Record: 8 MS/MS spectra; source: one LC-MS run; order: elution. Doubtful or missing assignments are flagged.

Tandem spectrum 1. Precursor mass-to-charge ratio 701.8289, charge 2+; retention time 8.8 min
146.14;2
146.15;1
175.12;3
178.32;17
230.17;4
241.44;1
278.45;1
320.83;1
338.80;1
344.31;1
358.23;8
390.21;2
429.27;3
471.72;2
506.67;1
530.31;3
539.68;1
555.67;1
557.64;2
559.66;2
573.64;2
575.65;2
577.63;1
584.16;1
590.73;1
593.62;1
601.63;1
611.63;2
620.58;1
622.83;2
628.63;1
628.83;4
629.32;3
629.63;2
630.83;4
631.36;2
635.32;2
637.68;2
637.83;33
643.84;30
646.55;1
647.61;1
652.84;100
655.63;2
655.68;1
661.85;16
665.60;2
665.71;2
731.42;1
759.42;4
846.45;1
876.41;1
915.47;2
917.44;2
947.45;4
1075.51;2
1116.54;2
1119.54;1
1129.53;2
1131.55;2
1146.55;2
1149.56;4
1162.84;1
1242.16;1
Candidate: [TMT6plex]-QATTQSS[Phospho]SQR
Certainty: probable
Competing matches: [TMT6plex]-QATTQS[Phospho]SSQR - unlikely
The doubt is over which residue is modified.
Mass error: -1.4 ppm
Intensity explained: 44%
Source protein: Myomesin 2 (Myom2, Q14BI5)
Location: 37-46
Order not shown by the fragments: S8-Q9
Fragment annotation under the best match: y(1) 175.12; whole tag 230.17; b(1) 358.23; y(3) 390.21; b(2) 429.27; b(3) 530.31; b(4) 631.36; precursor-H3PO4++ 652.84; a(5) 731.42; b(5) 759.42; b(6) 846.45; y(8)-H3PO4 876.41; b(7)-H3PO4 915.47; y(9)-H3PO4 947.45

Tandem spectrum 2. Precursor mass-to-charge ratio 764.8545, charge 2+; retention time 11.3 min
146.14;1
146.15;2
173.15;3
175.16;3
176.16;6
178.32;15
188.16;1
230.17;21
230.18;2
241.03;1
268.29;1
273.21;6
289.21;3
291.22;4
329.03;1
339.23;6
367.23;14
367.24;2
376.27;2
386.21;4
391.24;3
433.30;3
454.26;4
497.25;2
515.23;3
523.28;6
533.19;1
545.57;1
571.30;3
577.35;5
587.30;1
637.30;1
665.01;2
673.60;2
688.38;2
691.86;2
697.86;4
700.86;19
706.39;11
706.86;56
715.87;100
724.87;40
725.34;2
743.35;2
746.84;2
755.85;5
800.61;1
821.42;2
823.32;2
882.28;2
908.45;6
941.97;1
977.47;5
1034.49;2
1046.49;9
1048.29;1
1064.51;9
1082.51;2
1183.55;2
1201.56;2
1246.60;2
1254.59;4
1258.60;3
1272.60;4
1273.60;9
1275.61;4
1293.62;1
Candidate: [TMT6plex]-HSS[Phospho]SDEGSGK[TMT6plex]
Certainty: probable
Competing matches: none found
Mass error: -1.8 ppm
Intensity explained: 45%
Source protein: Cyclin-T2 (Ccnt2, Q7TQK0)
Location: 535-544
Order not shown by the fragments: G7-S8
Fragment annotation: whole tag 230.17; a(1) 339.23; b(1) 367.23; y(1) 376.27; y(2) 433.30; b(2) 454.26; b(3)-H3PO4 523.28; y(4) 577.35; y(5)-H2O 688.38; y(5) 706.39; precursor-H3PO4++ 715.87; b(5)-H3PO4 725.34; precursor-H2O++ 755.85; y(6) 821.42; b(5) 823.32; y(7) 908.45; y(8)-H3PO4 977.47; y(9)-H3PO4 1064.51

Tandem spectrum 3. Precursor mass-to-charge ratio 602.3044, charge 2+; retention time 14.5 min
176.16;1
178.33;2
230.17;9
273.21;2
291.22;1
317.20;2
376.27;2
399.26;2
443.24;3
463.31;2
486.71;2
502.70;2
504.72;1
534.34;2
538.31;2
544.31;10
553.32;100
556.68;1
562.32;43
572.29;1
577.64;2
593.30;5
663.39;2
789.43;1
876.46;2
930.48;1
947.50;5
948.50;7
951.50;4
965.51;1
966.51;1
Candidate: [TMT6plex]-SGS[Phospho]EASK[TMT6plex]
Certainty: probable
Competing matches: none found
Mass error: -0.6 ppm
Intensity explained: 58%
Source protein: Cyclin-dependent kinase 13 (Cdk13, Q69ZA1)
Location: 224-230
Order not shown by the fragments: G2-S3
Fragment annotation: whole tag 230.17; b(1) 317.20; y(1) 376.27; b(3)-H3PO4 443.24; y(2) 463.31; y(3) 534.34; precursor-H3PO4++ 553.32; b(4)-H3PO4 572.29; precursor-H2O++ 593.30; y(4) 663.39; y(6)-H3PO4 789.43

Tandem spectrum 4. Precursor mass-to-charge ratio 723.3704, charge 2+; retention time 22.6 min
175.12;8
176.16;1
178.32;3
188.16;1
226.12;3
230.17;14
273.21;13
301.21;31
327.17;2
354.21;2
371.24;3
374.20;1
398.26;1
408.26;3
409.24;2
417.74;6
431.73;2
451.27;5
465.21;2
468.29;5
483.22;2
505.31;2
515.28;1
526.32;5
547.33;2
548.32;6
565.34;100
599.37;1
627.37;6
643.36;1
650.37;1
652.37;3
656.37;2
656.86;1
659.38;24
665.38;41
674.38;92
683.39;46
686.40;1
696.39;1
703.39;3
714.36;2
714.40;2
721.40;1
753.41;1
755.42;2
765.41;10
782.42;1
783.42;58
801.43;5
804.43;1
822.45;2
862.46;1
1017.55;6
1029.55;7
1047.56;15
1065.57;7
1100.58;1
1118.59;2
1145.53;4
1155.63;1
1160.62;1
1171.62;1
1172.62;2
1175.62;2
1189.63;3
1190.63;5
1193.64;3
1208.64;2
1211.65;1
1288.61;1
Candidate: [TMT6plex]-APQTSS[Phospho]PPPVR
Certainty: probable
Competing matches: [TMT6plex]-APQTS[Phospho]SPPPVR - unlikely
The doubt is over which residue is modified.
Mass error: -1.1 ppm
Intensity explained: 64%
Source protein: Serine/arginine repetitive matrix protein 1 (Srrm1, Q52KI8)
Location: 709-719
Order not shown by the fragments: P9-V10
Fragment annotation under the best match: y(1) 175.12; internal PQ 226.12; whole tag 230.17; a(1) 273.21; b(1) 301.21; internal PQT 327.17; y(3)-NH3 354.21; y(3) 371.24; b(2) 398.26; y(4)-NH3 451.27; y(4) 468.29; b(3) 526.32; y(5)-NH3 548.32; y(5) 565.34; a(4) 599.37; b(4) 627.37; precursor-H3PO4++ 674.38; a(5) 686.40; b(5)-H2O 696.39; precursor-H2O++ 714.36; b(5) 714.40; y(7)-H3PO4 721.40; b(6)-H3PO4 783.42; y(8)-H3PO4 822.45; y(10)-H3PO4 1047.56; y(10) 1145.53

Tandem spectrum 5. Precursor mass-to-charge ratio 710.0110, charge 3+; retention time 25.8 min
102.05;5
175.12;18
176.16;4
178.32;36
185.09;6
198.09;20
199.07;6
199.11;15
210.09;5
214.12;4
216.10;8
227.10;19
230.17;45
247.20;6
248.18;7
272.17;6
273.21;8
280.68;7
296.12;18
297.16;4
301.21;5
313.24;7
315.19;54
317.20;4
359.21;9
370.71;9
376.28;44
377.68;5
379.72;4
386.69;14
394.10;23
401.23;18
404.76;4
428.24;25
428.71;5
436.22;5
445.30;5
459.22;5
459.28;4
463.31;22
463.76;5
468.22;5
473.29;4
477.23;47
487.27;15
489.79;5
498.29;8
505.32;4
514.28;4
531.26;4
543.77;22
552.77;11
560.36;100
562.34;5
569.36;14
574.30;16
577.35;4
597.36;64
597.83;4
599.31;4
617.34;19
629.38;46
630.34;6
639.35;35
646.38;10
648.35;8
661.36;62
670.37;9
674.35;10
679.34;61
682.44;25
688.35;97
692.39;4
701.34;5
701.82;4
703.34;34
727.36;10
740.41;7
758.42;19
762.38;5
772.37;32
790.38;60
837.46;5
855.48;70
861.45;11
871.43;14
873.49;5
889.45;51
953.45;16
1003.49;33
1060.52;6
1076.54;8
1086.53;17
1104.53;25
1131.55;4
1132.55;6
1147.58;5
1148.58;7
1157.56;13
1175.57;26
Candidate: [TMT6plex]-EQSESVNTAPES[Phospho]PSK[TMT6plex]
Certainty: confident
Competing matches: none found
Mass error: -1.3 ppm
Intensity explained: 58%
Source protein: BRCA1-associated protein (Brap, Q99MP8)
Location: 105-119
Order not shown by the fragments: none
Fragment annotation: Imm-E 102.05; internal PS 185.09; internal QS-H2O 198.09; internal PE-CO 199.11; internal VN 214.12; internal QS 216.10; internal PE 227.10; whole tag 230.17; y(3)-NH3++ 272.17; y(3)++ 280.68; y(4)-H3PO4++ 315.19; b(1) 359.21; y(1) 376.28; y(5)-H3PO4++ 379.72; internal PES[Phospho] 394.10; y(6)-H3PO4++ 428.24; y(5)++ 428.71; y(2)-H2O 445.30; a(2) 459.28; y(2) 463.31; y(7)-H3PO4++ 463.76; y(6)-H2O++ 468.22; y(6)++ 477.23; b(2) 487.27; y(8)-H3PO4++ 514.28; y(3) 560.36; b(3) 574.30; y(4)-H3PO4 629.38; b(4) 703.34; y(4) 727.36; y(5)-H3PO4 758.42; a(5) 762.38; b(5)-H2O 772.37; b(5) 790.38; y(6)-H3PO4 855.48; a(6) 861.45; b(6)-H2O 871.43; b(6) 889.45; y(6) 953.45; b(7) 1003.49; a(8) 1076.54; b(8)-H2O 1086.53; b(8) 1104.53; a(9) 1147.58; a(9) 13C 1148.58; b(9)-H2O 1157.56; b(9) 1175.57

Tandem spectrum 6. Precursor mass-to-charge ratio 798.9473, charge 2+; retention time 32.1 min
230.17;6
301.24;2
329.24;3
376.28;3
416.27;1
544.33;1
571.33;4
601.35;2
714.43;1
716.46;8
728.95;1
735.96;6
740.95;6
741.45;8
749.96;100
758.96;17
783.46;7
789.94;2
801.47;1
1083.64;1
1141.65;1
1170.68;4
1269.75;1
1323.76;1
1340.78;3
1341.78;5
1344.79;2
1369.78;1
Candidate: [TMT6plex]-VSGAGLS[Phospho]PSRK[TMT6plex]
Certainty: probable
Competing matches: [TMT6plex]-VSGAGLSPS[Phospho]RK[TMT6plex] - unlikely
The doubt is over which residue is modified.
Mass error: -0.1 ppm
Intensity explained: 70%
Source protein: 182 kDa tankyrase-1-binding protein (Tnks1bp1, P58871)
Location: 1125-1135
Order not shown by the fragments: G3-A4, P8-R10
Fragment annotation under the best match: whole tag 230.17; a(1) 301.24; b(1) 329.24; y(1) 376.28; b(2) 416.27; b(4) 544.33; b(5) 601.35; b(6) 714.43; y(4) 716.46; precursor-H3PO4++ 749.96; b(7)-H3PO4 783.46; precursor-H2O++ 789.94; y(9)-H3PO4 1083.64; y(10)-H3PO4 1170.68

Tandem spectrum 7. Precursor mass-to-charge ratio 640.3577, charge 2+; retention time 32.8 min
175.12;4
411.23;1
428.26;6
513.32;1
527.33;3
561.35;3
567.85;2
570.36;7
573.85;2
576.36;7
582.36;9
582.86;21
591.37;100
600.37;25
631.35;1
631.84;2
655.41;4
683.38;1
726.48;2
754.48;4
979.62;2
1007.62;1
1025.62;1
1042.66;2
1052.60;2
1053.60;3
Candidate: [TMT6plex]-LRSS[Phospho]VPGVR
Certainty: possible
Competing matches: [TMT6plex]-LRS[Phospho]SVPGVR - possible
The doubt is over which residue is modified.
Source protein: Vimentin (Vim, P20152)
Location: 70-78
Fragment annotation under the best match: y(1) 175.12; y(4)-NH3 411.23; y(4) 428.26; y(5) 527.33; precursor-H3PO4++ 591.37; precursor-H2O++ 631.35; precursor-NH3++ 631.84; b(4)-H3PO4 655.41; y(7)-H3PO4 683.38; b(5)-H3PO4 754.48; b(8)-H3PO4 1007.62

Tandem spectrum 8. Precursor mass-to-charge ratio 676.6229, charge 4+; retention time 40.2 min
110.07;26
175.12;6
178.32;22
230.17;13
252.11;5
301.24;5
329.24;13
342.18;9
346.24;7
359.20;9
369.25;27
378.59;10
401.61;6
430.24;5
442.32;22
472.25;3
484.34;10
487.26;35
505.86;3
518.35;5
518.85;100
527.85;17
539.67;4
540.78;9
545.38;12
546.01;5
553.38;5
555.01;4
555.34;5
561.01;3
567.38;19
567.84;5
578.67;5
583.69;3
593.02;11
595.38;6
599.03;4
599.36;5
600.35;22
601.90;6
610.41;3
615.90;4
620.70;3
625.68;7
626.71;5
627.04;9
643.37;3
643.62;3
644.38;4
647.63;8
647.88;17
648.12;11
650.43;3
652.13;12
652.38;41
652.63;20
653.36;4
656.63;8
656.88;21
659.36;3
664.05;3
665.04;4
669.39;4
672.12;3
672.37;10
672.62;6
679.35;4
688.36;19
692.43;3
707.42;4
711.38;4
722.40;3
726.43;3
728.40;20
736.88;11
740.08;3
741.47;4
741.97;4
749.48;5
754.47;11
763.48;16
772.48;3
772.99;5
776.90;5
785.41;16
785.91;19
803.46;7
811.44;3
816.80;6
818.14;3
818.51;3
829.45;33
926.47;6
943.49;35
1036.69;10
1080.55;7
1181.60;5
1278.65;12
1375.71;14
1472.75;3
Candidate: [TMT6plex]-VIPAK[TMT6plex]S[Phospho]PPPPTHNTQLGAPSR
Certainty: confident
Competing matches: none found
Mass error: -1.8 ppm
Intensity explained: 60%
Source protein: Myocyte-specific enhancer factor 2D (Mef2d, Q63943)
Location: 246-266
Order not shown by the fragments: P3-A4, P19-S20
Fragment annotation: Imm-H 110.07; y(1) 175.12; whole tag 230.17; internal HN 252.11; a(1) 301.24; b(1) 329.24; y(3)-NH3 342.18; y(3) 359.20; y(4) 430.24; b(2) 442.32; y(9)++ 472.25; b(5)++ 484.34; y(5) 487.26; b(6)-H3PO4++ 518.85; y(10)++ 540.78; b(7)-H3PO4++ 567.38; b(6)++ 567.84; y(6) 600.35; b(4) 610.41; b(8)-H3PO4++ 615.90; b(13)+++ 625.68; precursor-H3PO4++++ 652.13; b(14)+++ 659.36; precursor-H2O++++ 672.12; precursor-NH3++++ 672.37; precursor-NH3++++ 13C 672.62; y(13)-H2O++ 679.35; y(13)++ 688.36; y(7)-NH3 711.38; y(7) 728.40; y(14)++ 736.88; b(11)-H3PO4++ 763.48; y(15)-NH3++ 776.90; y(15)++ 785.41; y(15)++ 13C 785.91; b(11)-H2O++ 803.46; y(8)-H2O 811.44; y(8) 829.45; y(9)-NH3 926.47; y(9) 943.49; b(6)-H3PO4 1036.69; y(10) 1080.55; y(11) 1181.60; y(12) 1278.65; y(13) 1375.71; y(14) 1472.75

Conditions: The sample was taken from Mus musculus. Digestion enzyme: trypsin. Spectra from Orbitrap Fusion Lumos.